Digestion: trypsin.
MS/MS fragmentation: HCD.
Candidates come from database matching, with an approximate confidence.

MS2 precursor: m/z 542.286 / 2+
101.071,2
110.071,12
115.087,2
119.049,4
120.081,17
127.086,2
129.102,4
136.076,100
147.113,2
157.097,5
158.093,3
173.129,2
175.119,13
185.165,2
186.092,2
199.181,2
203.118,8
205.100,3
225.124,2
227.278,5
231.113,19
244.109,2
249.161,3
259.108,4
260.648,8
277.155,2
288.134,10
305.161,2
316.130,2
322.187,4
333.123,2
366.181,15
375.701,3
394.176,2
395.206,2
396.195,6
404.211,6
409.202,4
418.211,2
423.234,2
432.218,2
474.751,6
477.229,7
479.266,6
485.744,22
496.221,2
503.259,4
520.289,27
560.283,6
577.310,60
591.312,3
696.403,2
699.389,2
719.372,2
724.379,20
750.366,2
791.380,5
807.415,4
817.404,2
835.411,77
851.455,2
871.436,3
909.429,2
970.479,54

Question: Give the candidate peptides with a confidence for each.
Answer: IYT(-18.01)FGPTFR
Match probability: 90%

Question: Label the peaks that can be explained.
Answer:
  136.076 imm(Y)
  577.310 y5
  970.479 y8
  520.289 y4
  485.744 y8(2+)
  724.379 y6
  231.113 internal T(-18.01)F
  120.081 imm(F)
  175.119 y1
  288.134 internal T(-18.01)FG
  260.648 y4(2+)
  203.118 internal T(-18.01)F-28
  477.229 y8-17(2+)
  404.211 y7(2+)
  560.283 y5-17
  807.415 y7
  322.187 y2
  503.259 y4-17
  158.093 y1-17
  249.161 a2
  305.161 y2-17
  277.155 b2
  423.234 y3
  394.176 internal YT(-18.01)F
  395.206 y7-18(2+)